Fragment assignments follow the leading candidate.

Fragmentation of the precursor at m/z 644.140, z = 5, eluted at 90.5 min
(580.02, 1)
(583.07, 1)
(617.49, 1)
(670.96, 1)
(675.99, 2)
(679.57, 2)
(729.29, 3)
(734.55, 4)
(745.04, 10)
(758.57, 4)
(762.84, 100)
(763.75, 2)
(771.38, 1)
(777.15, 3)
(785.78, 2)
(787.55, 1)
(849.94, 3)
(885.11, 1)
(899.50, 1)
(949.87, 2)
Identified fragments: y15^2 849.94
Leading candidate: AVAGSHPVAVQC(+71.04)QEAQLVVTVHRDLFGTGR (speculative, 30%)
Measured neutral mass: 3215.664 Da

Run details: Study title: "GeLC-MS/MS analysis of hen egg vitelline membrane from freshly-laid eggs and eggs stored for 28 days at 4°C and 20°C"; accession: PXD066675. The sample was sourced from Gallus gallus. Experimental condition: strain: Lohmann Tradition laying hens; material: egg vitelline membrane; time: 28 days storage; treatment: storage at 4 °C. Digest: trypsin. The mass spectrometer was LTQ Orbitrap Velos. Fragment m/z values are accurate only to about 0.5.